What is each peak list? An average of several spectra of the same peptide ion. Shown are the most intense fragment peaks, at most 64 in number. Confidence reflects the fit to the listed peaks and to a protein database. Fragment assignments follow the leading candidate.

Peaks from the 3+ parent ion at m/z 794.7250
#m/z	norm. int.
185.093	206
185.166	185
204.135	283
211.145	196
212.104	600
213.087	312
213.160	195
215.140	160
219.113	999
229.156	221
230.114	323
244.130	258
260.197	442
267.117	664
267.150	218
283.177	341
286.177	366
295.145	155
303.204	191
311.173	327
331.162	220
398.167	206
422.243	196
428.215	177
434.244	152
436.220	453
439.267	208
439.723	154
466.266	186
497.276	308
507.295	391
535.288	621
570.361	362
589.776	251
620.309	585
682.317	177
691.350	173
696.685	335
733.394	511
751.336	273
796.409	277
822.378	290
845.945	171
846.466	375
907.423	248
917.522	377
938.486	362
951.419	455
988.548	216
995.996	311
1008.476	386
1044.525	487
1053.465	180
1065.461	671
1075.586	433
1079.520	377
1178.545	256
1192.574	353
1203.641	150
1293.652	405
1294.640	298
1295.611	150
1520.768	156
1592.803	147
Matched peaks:
mz,ion
204.135,y2
212.104,int. SAA-H2O
230.114,int. SAA
286.177,y3-NH3
303.204,y3
428.215,int. AENL
434.244,y4
589.776,b10++
620.309,y6
733.394,y7
751.336,b6
822.378,b7
917.522,y9
951.419,b8
988.548,y10
1065.461,b9
1075.586,y11
1178.545,b10
Sequences that fit:
1. SRNETYAENLQ[Deamidated]SAAIIGEMVGK, probability 75%
2. SRNETYAEN[Deamidated]LQSAAIIGEMVGK, probability 20%
The doubt is over which residue is modified.
Protein: Fe(3+) dicitrate-binding periplasmic protein FecB (fecB, P15028)

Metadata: The specimen is from Escherichia coli. Fragmentation method: HCD.